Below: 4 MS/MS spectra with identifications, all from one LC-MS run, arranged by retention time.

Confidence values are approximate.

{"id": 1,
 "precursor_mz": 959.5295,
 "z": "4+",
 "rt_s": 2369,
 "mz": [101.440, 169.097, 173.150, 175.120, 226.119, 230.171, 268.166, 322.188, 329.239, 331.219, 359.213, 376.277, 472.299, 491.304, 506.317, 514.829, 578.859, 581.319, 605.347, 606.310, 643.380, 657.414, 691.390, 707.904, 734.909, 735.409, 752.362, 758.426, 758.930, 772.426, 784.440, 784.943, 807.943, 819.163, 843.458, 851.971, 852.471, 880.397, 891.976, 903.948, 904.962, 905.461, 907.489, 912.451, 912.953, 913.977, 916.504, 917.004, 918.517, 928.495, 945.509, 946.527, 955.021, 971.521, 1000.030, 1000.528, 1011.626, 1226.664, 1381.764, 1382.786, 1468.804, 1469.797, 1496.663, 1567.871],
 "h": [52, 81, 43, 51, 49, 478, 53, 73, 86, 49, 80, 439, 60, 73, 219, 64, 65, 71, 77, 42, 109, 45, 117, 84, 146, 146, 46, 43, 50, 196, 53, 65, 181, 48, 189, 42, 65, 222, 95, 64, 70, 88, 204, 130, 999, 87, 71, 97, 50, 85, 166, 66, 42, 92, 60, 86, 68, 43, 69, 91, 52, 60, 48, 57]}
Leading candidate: (+229.16)-ELAQK(+229.16)QEEEAAQQGPAVVSPASDYK(+229.16)DK(+229.16) at M+2
Conf.: 0.99
Calculated mass: 3832.0666 Da; Intensity explained: 53%
Fragment assignments:
- 376.277: y1
- 491.304: y2
- 1011.626: y4
- 506.317: y4²⁺
- 1381.764: y8
- 691.390: y8²⁺
- 1468.804: y9
- 734.909: y9²⁺
- 1567.871: y10
- 784.440: y10²⁺
- 946.527: y14²⁺
- 359.213: b1
- 472.299: b2
- 514.829: b5²⁺
- 578.859: b6²⁺
- 643.380: b7²⁺
- 707.904: b8²⁺
- 772.426: b9²⁺
- 807.943: b10²⁺
- 843.458: b11²⁺
- 907.489: b12²⁺
- 971.521: b13²⁺
- 1000.030: b14²⁺
- 1226.664: b19²⁺
- 331.219: a1
- 226.119: internal GPA
- 268.166: internal PAV
- 230.171: intact tag
- 735.409: y9²⁺+i
- 784.943: y10²⁺+i
- 1000.528: b14²⁺+i
- 1469.797: y9+i

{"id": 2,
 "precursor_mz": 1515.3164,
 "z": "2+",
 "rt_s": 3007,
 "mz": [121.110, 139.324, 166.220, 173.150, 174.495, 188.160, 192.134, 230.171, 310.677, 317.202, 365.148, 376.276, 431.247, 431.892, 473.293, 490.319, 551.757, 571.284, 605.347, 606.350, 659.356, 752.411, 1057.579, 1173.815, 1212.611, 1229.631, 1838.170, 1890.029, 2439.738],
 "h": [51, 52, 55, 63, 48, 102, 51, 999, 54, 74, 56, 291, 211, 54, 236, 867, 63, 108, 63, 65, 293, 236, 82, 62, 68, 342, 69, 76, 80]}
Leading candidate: (+229.16)-SNIDRLEGDHQLLQESLVFDNK(+229.16) at M+1
Conf.: 0.90
Calculated mass: 3027.6031 Da; Intensity explained: 79%
Fragment assignments:
- 376.276: y1
- 490.319: y2
- 605.347: y3
- 752.411: y4
- 317.202: b1
- 431.247: b2
- 659.356: b4
- 1057.579: b7
- 1229.631: b9
- 473.293: y2-NH3
- 1212.611: b9-NH3
- 230.171: intact tag
- 606.350: y3+i

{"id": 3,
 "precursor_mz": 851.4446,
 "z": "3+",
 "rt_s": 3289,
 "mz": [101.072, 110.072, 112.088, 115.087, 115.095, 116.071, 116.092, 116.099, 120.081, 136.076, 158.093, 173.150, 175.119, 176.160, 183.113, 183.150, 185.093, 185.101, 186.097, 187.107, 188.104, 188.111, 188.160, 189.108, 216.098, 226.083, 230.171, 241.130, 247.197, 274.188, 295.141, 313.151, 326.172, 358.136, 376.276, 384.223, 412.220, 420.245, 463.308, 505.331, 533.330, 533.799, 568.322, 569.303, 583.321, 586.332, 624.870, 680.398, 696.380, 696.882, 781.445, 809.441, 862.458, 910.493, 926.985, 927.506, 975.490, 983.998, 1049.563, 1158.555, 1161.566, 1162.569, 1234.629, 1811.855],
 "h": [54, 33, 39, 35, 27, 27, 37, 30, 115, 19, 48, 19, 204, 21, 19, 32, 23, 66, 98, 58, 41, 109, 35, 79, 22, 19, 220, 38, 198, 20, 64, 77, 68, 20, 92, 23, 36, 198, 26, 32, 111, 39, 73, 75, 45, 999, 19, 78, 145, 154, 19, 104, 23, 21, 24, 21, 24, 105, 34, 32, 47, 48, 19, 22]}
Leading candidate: (+229.16)-W(+3.99)LFETRPLDAFNQDPSQVR
Conf.: 0.90
Calculated mass: 2551.3022 Da; Mass error: +3.8 ppm; Intensity explained: 72%
Fragment assignments:
- 175.119: y1
- 274.188: y2
- 586.332: y5
- 1161.566: y10
- 420.245: b1
- 533.330: b2
- 680.398: b3
- 809.441: b4
- 910.493: b5
- 533.799: b6²⁺
- 696.380: b9²⁺
- 862.458: b12²⁺
- 983.998: b14²⁺
- 158.093: y1-NH3
- 568.322: y5-H2O
- 569.303: y5-NH3
- 1049.563: b6-NH3
- 975.490: b14-NH3²⁺
- 505.331: a2
- 781.445: a4
- 185.093: internal PS
- 188.104: internal SQ-CO
- 216.098: internal SQ
- 295.141: internal PSQ-H2O
- 313.151: internal PSQ
- 326.172: internal PLD
- 358.136: internal NQD
- 412.220: internal PSQV
- 101.072: Q immonium
- 112.088: R-NH3 immonium
- 120.081: F immonium
- 230.171: intact tag
- 696.882: b9²⁺+i
- 1162.569: y10+i

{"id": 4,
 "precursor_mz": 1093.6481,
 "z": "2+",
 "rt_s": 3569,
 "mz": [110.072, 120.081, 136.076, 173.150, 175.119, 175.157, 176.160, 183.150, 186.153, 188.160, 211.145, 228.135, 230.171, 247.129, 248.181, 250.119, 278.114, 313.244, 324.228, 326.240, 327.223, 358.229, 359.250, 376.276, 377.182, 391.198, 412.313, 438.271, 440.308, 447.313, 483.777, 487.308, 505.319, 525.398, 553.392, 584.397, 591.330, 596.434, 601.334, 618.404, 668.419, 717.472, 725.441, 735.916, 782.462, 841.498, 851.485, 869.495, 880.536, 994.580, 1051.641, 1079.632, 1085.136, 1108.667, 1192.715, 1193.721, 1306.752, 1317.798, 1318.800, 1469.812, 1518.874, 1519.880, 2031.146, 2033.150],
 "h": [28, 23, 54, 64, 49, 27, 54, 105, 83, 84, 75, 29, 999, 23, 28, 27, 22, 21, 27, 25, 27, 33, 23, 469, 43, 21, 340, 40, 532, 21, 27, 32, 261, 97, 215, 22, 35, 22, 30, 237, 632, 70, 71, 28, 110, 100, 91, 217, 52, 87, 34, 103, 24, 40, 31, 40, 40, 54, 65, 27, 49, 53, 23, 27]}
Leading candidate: (+229.16)-PLIDGGSPIINYVIEK(+229.16)
Conf.: 0.99
Calculated mass: 2185.2764 Da; Mass error: +2.4 ppm; Intensity explained: 88%
Fragment assignments:
- 376.276: y1
- 505.319: y2
- 618.404: y3
- 717.472: y4
- 880.536: y5
- 994.580: y6
- 1317.798: y9
- 1518.874: y12
- 327.223: b1
- 440.308: b2
- 553.392: b3
- 668.419: b4
- 725.441: b5
- 782.462: b6
- 869.495: b7
- 1079.632: b9
- 1192.715: b10
- 1306.752: b11
- 1469.812: b12
- 359.250: y1-NH3
- 487.308: y2-H2O
- 851.485: b7-H2O
- 412.313: a2
- 525.398: a3
- 841.498: a7
- 1051.641: a9
- 1085.136: precursor-NH3²⁺
- 183.150: internal PI-CO
- 211.145: internal PI
- 228.135: internal IN
- 250.119: internal NY-CO
- 278.114: internal NY
- 324.228: internal PII
- 377.182: internal NYV
- 391.198: internal INY
- 438.271: internal PIIN
- 601.334: internal PIINY
- 136.076: Y immonium
- 230.171: intact tag
- 1193.721: b10+i
- 1318.800: y9+i
- 1519.880: y12+i

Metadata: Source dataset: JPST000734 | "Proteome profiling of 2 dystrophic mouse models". Source organism: Mus musculus. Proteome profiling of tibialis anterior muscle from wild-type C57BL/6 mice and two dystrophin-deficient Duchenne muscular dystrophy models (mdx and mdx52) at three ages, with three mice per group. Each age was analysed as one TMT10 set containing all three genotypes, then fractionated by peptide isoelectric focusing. Conditions of this sample: strain: C57BL/6 background; material: tibialis anterior muscle; health: mixed: healthy and Duchenne muscular dystrophy models; time: 16 weeks of age; multiplexed genotypes: wild type, mdx, mdx52 (3 mice each); fraction: IEF fraction 41. Protease for the digest: trypsin. The spectra come from Q Exactive, and fragmentation was by HCD.